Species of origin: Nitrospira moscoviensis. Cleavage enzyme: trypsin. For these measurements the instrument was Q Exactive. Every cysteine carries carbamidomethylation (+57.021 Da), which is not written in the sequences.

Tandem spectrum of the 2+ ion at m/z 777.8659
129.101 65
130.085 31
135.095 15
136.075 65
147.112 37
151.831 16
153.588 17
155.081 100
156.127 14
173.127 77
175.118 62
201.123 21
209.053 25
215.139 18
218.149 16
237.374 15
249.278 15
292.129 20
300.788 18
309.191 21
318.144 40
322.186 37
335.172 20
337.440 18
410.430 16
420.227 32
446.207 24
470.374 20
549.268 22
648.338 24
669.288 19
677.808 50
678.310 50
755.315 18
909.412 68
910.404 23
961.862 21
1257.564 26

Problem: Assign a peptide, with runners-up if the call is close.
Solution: SLPGYQTCVECLK [99%]

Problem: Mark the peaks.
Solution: 129.101 -> y1-H2O, 130.085 -> y1-NH3, 136.075 -> Imm-Y, 147.112 -> y1, 155.081 -> internal-PG, 173.127 -> a2, 201.123 -> b2, 292.129 -> internal-YQ, 318.144 -> internal-PGY, 420.227 -> y3, 446.207 -> y7-H2O++, 549.268 -> y4, 648.338 -> y5, 669.288 -> y11-NH3++, 677.808 -> y11++, 678.310 -> y11++ 13C, 909.412 -> y7, 1257.564 -> y10

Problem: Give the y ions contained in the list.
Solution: y1, y3, y4, y5, y7, y10 and y11.